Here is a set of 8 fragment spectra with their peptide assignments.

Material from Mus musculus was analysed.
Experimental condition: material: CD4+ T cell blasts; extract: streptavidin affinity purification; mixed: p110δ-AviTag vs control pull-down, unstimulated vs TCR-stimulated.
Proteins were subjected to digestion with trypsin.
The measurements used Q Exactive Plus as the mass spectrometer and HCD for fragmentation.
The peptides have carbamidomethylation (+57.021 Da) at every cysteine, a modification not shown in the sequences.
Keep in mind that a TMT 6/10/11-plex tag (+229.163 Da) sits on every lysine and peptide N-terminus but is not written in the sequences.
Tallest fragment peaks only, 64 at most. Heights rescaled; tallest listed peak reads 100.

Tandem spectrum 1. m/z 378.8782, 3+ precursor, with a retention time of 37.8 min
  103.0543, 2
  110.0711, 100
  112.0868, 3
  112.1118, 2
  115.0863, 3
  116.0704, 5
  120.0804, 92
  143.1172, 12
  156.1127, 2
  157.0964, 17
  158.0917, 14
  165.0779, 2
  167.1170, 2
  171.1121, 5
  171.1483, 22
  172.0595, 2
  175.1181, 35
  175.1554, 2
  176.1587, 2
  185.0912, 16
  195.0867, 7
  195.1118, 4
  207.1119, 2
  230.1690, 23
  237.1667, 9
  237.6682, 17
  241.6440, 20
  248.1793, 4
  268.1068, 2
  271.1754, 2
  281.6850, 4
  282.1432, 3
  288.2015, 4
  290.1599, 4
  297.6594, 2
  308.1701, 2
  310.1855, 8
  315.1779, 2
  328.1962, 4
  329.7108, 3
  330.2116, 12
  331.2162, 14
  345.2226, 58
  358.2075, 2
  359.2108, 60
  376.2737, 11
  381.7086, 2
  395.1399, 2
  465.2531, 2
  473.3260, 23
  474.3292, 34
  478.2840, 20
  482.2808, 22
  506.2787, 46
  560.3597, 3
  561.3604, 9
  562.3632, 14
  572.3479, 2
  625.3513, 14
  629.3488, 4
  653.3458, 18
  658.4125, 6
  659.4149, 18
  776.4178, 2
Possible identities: {"EFFHGLR": 0.99}
Elemental formula: C51[13C]4H80N13[15N]O12 | Matched intensity: 68% | Cleavages seen: 6 of 6
Fragment annotation:
m/z 110.0711: imm. H
m/z 112.0868: imm. R-NH3
m/z 120.0804: imm. F
m/z 143.1172: int. GL-CO
m/z 158.0917: y_1-NH3
m/z 171.1121: int. GL
m/z 175.1181: y_1
m/z 195.0867: int. HG
m/z 230.1690: whole tag
m/z 241.6440: y_4²⁺
m/z 271.1754: y_2-NH3
m/z 288.2015: y_2
m/z 308.1701: int. HGL
m/z 315.1779: y_5²⁺
m/z 328.1962: y_3-NH3
m/z 331.2162: a_1
m/z 345.2226: y_3
m/z 359.2108: b_1
m/z 465.2531: y_4-NH3
m/z 478.2840: a_2
m/z 482.2808: y_4
m/z 506.2787: b_2
m/z 625.3513: a_3
m/z 629.3488: y_5
m/z 653.3458: b_3
m/z 776.4178: y_6

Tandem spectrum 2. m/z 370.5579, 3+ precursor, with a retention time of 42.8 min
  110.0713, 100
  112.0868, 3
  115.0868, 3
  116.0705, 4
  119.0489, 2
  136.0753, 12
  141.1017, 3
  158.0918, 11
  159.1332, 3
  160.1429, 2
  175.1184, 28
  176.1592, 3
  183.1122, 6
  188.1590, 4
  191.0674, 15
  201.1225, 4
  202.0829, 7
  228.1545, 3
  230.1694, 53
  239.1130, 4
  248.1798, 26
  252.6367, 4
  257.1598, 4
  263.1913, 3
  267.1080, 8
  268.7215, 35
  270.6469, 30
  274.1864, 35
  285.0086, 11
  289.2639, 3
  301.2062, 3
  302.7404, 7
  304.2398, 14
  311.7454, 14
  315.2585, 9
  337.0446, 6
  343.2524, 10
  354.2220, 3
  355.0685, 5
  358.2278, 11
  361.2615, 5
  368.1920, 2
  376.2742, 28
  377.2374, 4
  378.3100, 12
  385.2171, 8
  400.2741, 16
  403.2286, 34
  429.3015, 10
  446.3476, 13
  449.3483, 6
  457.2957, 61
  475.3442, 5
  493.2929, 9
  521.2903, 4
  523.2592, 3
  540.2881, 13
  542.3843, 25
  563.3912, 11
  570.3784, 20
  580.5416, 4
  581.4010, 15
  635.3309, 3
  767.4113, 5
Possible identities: {"IGGLHEVR": 0.99}
Elemental formula: C46[13C]4H85N14[15N]O13 | Matched intensity: 60% | Cleavages seen: 7 of 7
Fragment annotation:
m/z 110.0713: imm. H
m/z 112.0868: imm. R-NH3
m/z 158.0918: y_1-NH3
m/z 175.1184: y_1
m/z 230.1694: whole tag
m/z 239.1130: int. HE-CO
m/z 257.1598: y_2-NH3
m/z 267.1080: int. HE
m/z 270.6469: y_4²⁺
m/z 274.1864: y_2
m/z 315.2585: a_1
m/z 343.2524: b_1
m/z 354.2220: b_5²⁺
m/z 385.2171: y_3-H2O
m/z 400.2741: b_2
m/z 403.2286: y_3
m/z 429.3015: a_3
m/z 457.2957: b_3
m/z 523.2592: y_4-NH3
m/z 540.2881: y_4
m/z 542.3843: a_4
m/z 570.3784: b_4
m/z 767.4113: y_7

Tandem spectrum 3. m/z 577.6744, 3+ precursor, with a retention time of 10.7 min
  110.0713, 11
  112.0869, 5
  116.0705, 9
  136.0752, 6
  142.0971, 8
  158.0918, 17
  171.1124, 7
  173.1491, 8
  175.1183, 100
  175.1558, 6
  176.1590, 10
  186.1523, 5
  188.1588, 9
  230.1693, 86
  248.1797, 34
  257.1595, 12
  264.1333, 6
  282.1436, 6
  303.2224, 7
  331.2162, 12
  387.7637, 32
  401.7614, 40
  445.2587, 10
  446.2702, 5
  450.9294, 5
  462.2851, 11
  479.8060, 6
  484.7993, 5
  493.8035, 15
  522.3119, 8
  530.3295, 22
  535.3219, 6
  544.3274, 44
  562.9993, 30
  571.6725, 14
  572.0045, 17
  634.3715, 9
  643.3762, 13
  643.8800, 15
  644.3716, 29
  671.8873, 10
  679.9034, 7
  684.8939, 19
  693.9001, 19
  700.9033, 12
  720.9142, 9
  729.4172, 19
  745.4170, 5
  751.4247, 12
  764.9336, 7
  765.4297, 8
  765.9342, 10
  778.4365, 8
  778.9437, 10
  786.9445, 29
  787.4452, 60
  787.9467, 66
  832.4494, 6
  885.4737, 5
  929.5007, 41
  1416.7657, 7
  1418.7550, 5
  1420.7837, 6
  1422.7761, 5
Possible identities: {"TNKPSTPTTAVR": 0.99}
Elemental formula: C69[13C]8H133N19[15N]2O23 | Matched intensity: 54% | Cleavages seen: 10 of 11
Fragment annotation:
m/z 112.0869: imm. R-NH3
m/z 158.0918: y_1-NH3
m/z 171.1124: int. AV
m/z 175.1183: y_1
m/z 230.1693: whole tag
m/z 257.1595: y_2-NH3
m/z 303.2224: a_1
m/z 331.2162: b_1
m/z 401.7614: b_3²⁺
m/z 445.2587: b_2
m/z 446.2702: y_4
m/z 484.7993: b_5-H2O²⁺
m/z 493.8035: b_5²⁺
m/z 535.3219: b_6-H2O²⁺
m/z 544.3274: b_6²⁺
m/z 571.6725: precursor-H2O³⁺
m/z 572.0045: precursor-NH3³⁺
m/z 634.3715: b_8-H2O²⁺
m/z 643.3762: b_8²⁺
m/z 643.8800: y_10²⁺
m/z 644.3716: y_6
m/z 684.8939: b_9-H2O²⁺
m/z 693.9001: b_9²⁺
m/z 700.9033: y_11²⁺
m/z 729.4172: b_10²⁺
m/z 745.4170: y_7
m/z 832.4494: y_8
m/z 929.5007: y_9

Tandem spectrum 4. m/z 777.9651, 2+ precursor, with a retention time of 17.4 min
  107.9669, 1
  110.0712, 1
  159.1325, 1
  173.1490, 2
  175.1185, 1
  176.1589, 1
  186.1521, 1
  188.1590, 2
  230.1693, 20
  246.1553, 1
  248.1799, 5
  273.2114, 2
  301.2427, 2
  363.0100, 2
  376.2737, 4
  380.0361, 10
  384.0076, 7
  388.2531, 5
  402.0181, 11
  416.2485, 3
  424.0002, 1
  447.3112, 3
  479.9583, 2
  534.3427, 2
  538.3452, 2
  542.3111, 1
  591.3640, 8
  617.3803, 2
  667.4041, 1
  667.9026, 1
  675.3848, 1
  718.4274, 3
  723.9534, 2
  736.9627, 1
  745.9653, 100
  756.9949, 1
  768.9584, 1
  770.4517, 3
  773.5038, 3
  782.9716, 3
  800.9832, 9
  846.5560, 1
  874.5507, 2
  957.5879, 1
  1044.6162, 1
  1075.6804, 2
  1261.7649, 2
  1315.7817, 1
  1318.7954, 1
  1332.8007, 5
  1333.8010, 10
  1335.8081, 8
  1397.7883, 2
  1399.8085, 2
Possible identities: {"WKTM[+15.9949]SAK": 0.90}
Elemental formula: C62[13C]12H122N13[15N]3O17S | Matched intensity: 57% | Cleavages seen: 6 of 6
Fragment annotation:
m/z 230.1693: whole tag
m/z 376.2737: y_1
m/z 388.2531: a_1
m/z 416.2485: b_1
m/z 447.3112: y_2
m/z 534.3427: y_3
m/z 617.3803: y_4-CH4SO
m/z 718.4274: y_5-CH4SO
m/z 745.9653: precursor-CH4SO²⁺
m/z 768.9584: precursor-H2O²⁺
m/z 773.5038: b_2
m/z 846.5560: a_3
m/z 874.5507: b_3
m/z 957.5879: b_4-CH4SO
m/z 1044.6162: b_5-CH4SO
m/z 1075.6804: y_6-CH4SO

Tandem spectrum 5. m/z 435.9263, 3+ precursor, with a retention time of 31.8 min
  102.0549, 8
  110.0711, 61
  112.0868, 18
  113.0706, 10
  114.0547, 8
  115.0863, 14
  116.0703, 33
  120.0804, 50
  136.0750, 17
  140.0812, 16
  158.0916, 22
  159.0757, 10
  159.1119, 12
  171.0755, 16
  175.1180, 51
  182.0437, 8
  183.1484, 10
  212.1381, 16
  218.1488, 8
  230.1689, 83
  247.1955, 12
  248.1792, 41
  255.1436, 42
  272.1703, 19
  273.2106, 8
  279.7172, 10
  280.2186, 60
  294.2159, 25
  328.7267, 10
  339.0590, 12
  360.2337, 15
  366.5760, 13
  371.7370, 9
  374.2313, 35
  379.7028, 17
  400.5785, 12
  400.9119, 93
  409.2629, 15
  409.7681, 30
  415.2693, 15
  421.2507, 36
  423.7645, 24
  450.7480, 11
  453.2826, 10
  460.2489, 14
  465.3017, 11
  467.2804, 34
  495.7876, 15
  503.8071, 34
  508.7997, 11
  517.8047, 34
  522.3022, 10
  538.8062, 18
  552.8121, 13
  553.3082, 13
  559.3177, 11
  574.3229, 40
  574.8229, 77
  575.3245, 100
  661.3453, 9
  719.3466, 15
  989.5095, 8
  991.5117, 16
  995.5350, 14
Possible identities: {"KCVSTPR": 0.99}
Elemental formula: C50[13C]8H102N14[15N]2O15S | Matched intensity: 28% | Cleavages seen: 6 of 6
Fragment annotation:
m/z 112.0868: imm. R-NH3
m/z 158.0916: y_1-NH3
m/z 175.1180: y_1
m/z 230.1689: whole tag
m/z 255.1436: y_2-NH3
m/z 272.1703: y_2
m/z 294.2159: b_1²⁺
m/z 374.2313: b_2²⁺
m/z 423.7645: b_3²⁺
m/z 460.2489: y_4
m/z 467.2804: b_4²⁺
m/z 508.7997: b_5-H2O²⁺
m/z 517.8047: b_5²⁺
m/z 559.3177: y_5
m/z 719.3466: y_6

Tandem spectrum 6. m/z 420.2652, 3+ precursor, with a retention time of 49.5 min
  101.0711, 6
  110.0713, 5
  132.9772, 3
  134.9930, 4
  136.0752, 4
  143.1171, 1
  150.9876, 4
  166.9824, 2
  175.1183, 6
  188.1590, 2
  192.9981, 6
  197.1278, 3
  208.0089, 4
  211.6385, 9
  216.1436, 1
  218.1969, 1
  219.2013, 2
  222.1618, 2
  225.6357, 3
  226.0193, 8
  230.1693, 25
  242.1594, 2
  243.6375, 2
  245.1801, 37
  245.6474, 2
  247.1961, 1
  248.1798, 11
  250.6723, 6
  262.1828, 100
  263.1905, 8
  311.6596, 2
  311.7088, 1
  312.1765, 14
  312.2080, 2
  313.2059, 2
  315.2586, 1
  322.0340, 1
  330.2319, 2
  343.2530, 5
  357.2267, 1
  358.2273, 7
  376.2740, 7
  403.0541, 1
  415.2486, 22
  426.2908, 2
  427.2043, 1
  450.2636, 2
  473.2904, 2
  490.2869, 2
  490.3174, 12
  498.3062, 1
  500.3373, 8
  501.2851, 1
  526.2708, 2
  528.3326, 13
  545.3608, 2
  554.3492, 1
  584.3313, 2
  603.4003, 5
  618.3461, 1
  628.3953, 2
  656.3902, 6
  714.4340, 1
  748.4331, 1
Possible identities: {"QGIQLNK": 0.99}
Elemental formula: C50[13C]8H101N13[15N]2O15 | Matched intensity: 29% | Cleavages seen: 6 of 6
Fragment annotation:
m/z 101.0711: imm. Q
m/z 230.1693: whole tag
m/z 330.2319: a_1
m/z 358.2273: b_1
m/z 376.2740: y_1
m/z 415.2486: b_2
m/z 473.2904: y_2-NH3
m/z 490.3174: y_2
m/z 500.3373: a_3
m/z 528.3326: b_3
m/z 603.4003: y_3
m/z 628.3953: a_4
m/z 656.3902: b_4
m/z 714.4340: y_4-NH3

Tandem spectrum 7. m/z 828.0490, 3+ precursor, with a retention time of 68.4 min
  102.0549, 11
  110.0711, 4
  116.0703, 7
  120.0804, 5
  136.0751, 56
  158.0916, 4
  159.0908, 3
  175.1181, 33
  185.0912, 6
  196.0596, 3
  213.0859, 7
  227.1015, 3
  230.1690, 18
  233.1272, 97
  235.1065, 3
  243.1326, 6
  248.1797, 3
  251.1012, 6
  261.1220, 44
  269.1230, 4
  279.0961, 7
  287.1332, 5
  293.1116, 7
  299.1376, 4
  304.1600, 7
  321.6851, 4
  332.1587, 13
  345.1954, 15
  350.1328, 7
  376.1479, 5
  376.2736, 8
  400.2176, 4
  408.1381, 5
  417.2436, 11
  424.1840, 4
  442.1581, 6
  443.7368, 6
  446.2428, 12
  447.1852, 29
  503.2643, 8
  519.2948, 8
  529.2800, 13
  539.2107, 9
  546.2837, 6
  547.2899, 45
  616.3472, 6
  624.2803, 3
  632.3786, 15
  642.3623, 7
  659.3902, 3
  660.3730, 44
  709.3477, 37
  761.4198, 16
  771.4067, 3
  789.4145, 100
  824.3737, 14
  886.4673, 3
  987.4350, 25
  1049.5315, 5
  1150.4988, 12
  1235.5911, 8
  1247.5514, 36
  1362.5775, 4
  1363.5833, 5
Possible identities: {"DTTLEPYADPYYDYEIER": 0.99}
Elemental formula: C110[13C]4H161N22[15N]O39 | Matched intensity: 92% | Cleavages seen: 17 of 17
Fragment annotation:
m/z 102.0549: imm. E
m/z 136.0751: imm. Y
m/z 158.0916: y_1-NH3
m/z 175.1181: y_1
m/z 185.0912: int. DP-CO
m/z 213.0859: int. DP
m/z 227.1015: int. EP
m/z 230.1690: whole tag
m/z 233.1272: int. PY-CO
m/z 235.1065: int. YA
m/z 243.1326: int. LE
m/z 251.1012: int. YD-CO
m/z 261.1220: int. PY
m/z 279.0961: int. YD
m/z 287.1332: y_2-NH3
m/z 293.1116: int. YE
m/z 304.1600: y_2
m/z 332.1587: int. PYA
m/z 345.1954: b_1
m/z 350.1328: int. YAD
m/z 376.1479: int. DPY
m/z 400.2176: y_3-NH3
m/z 408.1381: int. DYE
m/z 417.2436: y_3
m/z 424.1840: int. PYY
m/z 442.1581: int. YYD
m/z 446.2428: b_2
m/z 447.1852: int. PYAD
m/z 519.2948: a_3
m/z 529.2800: b_3-H2O
m/z 539.2107: int. DPYY
m/z 546.2837: y_4
m/z 547.2899: b_3
m/z 624.2803: y_9²⁺
m/z 632.3786: a_4
m/z 642.3623: b_4-H2O
m/z 660.3730: b_4
m/z 709.3477: y_5
m/z 761.4198: a_5
m/z 771.4067: b_5-H2O
m/z 789.4145: b_5
m/z 824.3737: y_6
m/z 886.4673: b_6
m/z 987.4350: y_7
m/z 1049.5315: b_7
m/z 1150.4988: y_8
m/z 1235.5911: b_9
m/z 1247.5514: y_9
m/z 1362.5775: y_10
m/z 1363.5833: y_10 iso1

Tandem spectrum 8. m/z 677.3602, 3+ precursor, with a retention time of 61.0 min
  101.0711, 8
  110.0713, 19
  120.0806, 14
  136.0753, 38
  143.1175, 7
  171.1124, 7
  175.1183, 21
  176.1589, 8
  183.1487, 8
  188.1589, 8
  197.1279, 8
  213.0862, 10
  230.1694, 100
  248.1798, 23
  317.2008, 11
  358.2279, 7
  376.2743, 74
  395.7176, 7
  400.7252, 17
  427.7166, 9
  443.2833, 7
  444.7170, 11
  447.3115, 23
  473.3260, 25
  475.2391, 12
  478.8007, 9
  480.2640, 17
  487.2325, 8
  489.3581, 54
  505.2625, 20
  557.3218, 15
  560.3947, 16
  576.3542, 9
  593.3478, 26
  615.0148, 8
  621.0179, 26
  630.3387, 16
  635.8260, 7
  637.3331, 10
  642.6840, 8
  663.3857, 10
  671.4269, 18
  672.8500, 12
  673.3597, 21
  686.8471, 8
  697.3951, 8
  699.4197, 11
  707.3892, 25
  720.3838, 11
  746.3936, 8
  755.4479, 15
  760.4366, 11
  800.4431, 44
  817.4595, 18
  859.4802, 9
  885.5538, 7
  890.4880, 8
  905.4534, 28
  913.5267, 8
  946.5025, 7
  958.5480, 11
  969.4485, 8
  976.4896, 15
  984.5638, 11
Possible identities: {"M[+15.9949]QPDQQVVINCAIIR": 0.90}
Elemental formula: C83[13C]4H149N24[15N]O26S2 | Matched intensity: 17% | Cleavages seen: 5 of 14
Fragment annotation:
m/z 101.0711: imm. Q
m/z 175.1183: y_1
m/z 230.1694: whole tag
m/z 505.2625: b_2
m/z 746.3936: y_6
m/z 859.4802: y_7
m/z 958.5480: y_8